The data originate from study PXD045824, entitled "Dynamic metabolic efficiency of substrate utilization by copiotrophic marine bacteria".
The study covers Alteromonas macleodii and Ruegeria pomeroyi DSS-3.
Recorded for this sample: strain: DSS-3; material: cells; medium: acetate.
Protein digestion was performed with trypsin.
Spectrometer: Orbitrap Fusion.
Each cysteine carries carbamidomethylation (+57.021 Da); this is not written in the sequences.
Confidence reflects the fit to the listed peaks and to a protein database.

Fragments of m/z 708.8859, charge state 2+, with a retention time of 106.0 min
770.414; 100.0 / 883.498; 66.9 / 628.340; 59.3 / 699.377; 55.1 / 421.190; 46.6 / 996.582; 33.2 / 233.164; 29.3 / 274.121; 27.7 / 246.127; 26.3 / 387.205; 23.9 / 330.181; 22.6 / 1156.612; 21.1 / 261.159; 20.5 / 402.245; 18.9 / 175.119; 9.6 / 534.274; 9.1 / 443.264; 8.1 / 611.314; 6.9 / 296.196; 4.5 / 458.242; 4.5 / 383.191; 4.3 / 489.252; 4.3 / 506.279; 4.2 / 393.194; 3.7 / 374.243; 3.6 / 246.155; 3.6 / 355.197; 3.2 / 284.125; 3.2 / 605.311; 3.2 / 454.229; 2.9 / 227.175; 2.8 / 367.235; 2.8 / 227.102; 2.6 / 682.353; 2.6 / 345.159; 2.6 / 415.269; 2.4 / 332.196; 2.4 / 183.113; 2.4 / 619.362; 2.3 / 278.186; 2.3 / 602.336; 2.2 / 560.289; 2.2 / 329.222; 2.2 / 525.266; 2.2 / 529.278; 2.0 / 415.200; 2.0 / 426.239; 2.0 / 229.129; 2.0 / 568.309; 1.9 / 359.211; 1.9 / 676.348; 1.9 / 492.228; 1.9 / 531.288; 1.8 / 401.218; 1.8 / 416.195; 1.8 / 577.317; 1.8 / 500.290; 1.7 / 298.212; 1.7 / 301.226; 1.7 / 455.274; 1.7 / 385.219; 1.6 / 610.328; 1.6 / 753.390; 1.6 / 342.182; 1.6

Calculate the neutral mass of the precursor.
Neutral mass: 1415.757 Da; formula: (m/z − 1.00728) × 2.

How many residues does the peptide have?
It has 13 residues.

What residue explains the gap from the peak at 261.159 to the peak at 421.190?
The peaks are 160.031 apart, matching cysteine (C) with carbamidomethylation with residue mass 160.031.

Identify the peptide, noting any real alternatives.
FLCLLAAPEGVAR
Certainty: 99%

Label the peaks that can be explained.
mz,ion
175.12,y1
227.10,PE internal
227.18,LL internal
229.13,y2-NH3
233.16,a2
246.13,LC-CO internal
246.16,y2
261.16,b2
274.12,LC internal
284.13,PEG internal
298.21,LLA internal
383.19,PEGV internal
385.22,y4-NH3
387.21,LCL internal
393.19,a3
402.25,y4
421.19,b3
454.23,PEGVA internal
458.24,CLLA internal
500.29,LCLL internal
506.28,a4
531.29,y5
534.27,b4
610.33,y6-H2O
611.31,y6-NH3
628.34,y6
682.35,y7-NH3
699.38,y7
753.39,y8-NH3
770.41,y8
883.50,y9
996.58,y10
1156.61,y11

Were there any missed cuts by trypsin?
No, none.

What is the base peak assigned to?
The ion observed at m/z 770.414 is y8. It represents the last 8 residues (AAPEGVAR), charge 1+.

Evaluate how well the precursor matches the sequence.
The error is -1.6 ppm, given a calculated m/z of 708.8870.